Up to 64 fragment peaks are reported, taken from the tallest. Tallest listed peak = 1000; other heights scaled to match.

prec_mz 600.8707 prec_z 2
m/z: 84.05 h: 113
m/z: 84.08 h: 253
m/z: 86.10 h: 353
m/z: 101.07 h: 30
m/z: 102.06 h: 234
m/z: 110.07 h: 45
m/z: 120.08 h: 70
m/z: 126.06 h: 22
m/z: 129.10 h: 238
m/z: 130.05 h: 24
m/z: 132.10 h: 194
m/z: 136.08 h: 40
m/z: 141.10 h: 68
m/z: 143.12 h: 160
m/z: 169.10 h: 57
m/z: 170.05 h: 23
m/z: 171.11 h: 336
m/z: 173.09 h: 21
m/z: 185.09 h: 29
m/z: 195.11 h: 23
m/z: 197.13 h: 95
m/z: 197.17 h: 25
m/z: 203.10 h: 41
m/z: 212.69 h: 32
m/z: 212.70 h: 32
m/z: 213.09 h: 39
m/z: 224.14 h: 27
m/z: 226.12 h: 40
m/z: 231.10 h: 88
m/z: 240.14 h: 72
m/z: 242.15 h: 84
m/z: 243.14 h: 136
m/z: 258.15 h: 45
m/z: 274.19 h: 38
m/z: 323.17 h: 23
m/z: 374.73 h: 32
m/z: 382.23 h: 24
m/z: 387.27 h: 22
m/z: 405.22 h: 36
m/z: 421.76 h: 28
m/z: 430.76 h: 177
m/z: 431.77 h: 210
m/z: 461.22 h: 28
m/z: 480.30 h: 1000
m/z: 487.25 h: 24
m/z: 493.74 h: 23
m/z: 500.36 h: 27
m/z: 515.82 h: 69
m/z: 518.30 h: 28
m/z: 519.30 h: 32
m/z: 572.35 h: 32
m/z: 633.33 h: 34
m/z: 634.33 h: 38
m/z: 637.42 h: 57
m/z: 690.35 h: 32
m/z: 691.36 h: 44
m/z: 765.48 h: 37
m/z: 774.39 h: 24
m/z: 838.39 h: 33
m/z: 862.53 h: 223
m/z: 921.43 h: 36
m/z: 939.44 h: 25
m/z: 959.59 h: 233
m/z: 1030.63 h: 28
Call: GLAPPQHLIRV [0.99]
Mods: none
Elemental formula: C55H93N17O13
Calculated monoisotopic mass: 1199.7139 Da
Intensity explained: 58%
Backbone bonds with an ion: 8 of 10
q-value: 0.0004
Source protein: Cellular tumor antigen p53 (TP53, P04637)
Position in protein: 187-197
Neutral mass: 1199.727 Da
Interpreted peaks: 480.30: y8++, 86.10: immonium L/I, 171.11: b2, 959.59: y8, 862.53: y7, 431.77: y7++, 143.12: a2, 84.05: immonium Q-NH3, 242.15: b3, 515.82: y9++, 141.10: internal AP-CO, 637.42: y5, 169.10: internal AP, 110.07: immonium H, 226.12: internal PQ, 274.19: y2, 765.48: y6, 374.73: y6-NH3++, 101.07: immonium Q, 1030.63: y9, 224.14: b3-H2O, 500.36: y4, 323.17: internal PPQ, 195.11: internal PP, 387.27: y3
Looks chimeric with: KEFLDGM(+15.99)TEL/2 at m/z 599.79, with 132.10: y1, 258.15: b2, 405.22: b3, 518.30: b4, 633.33: b5, 690.35: b6

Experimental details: The origin of the sample is Homo sapiens. Sample conditions: strain: HAP1; material: cultured cells; extract: HLA class I immunopeptides (W6/32 immunoprecipitation). Measurement was carried out with no protease digestion. The measurements used Q Exactive HF as the mass spectrometer and HCD for fragmentation.